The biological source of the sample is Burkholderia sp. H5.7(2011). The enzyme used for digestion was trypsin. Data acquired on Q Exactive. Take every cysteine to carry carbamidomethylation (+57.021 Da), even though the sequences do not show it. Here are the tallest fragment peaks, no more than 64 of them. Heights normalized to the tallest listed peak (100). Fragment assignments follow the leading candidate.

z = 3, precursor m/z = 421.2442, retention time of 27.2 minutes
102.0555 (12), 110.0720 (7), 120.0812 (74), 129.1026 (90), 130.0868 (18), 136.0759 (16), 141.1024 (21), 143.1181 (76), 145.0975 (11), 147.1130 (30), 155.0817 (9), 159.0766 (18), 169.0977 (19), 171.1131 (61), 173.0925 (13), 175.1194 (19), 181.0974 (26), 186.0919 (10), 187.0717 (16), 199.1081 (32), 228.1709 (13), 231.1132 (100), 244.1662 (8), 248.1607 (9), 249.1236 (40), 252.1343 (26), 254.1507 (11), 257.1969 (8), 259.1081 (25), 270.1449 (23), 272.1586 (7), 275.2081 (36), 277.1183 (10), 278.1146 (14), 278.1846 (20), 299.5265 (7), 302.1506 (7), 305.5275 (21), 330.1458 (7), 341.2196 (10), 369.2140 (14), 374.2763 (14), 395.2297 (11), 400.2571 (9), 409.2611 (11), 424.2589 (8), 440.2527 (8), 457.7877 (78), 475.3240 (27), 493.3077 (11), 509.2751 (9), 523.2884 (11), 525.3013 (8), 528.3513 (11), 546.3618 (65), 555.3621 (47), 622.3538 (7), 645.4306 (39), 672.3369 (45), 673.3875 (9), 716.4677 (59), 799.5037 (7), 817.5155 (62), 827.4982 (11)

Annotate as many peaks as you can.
[(147.1130, "y1+"), (275.2081, "y2+"), (374.2763, "y3+"), (475.3240, "y4+"), (546.3618, "y5+"), (645.4306, "y6+"), (716.4677, "y7+"), (817.5155, "y8+"), (409.2611, "y8++"), (457.7877, "y9++"), (305.5275, "y9+++"), (493.3077, "y10++"), (277.1183, "b2+"), (129.1026, "y1-H2O+"), (130.0868, "y1-NH3+"), (257.1969, "y2-H2O+"), (528.3513, "y5-H2O+"), (799.5037, "y8-H2O+"), (400.2571, "y8-H2O++"), (259.1081, "b2-H2O+"), (330.1458, "b3-H2O+"), (102.0555, "a1+"), (249.1236, "a2+"), (141.1024, "int(AP-CO)"), (143.1181, "int(AV-CO)"), (145.0975, "int(TA-CO)"), (155.0817, "int(TA-H2O)"), (169.0977, "int(AP)"), (171.1131, "int(AV)"), (173.0925, "int(TA)"), (181.0974, "int(PT-H2O)"), (199.1081, "int(PT)"), (228.1709, "int(VK)"), (252.1343, "int(APT-H2O)"), (254.1507, "int(TAV-H2O)"), (270.1449, "int(APT)"), (272.1586, "int(TAV)"), (369.2140, "int(PTAV)"), (440.2527, "int(PTAVA)"), (120.0812, "imm. F")]

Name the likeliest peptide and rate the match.
EFAPTAVATVKK (confidence 0.99)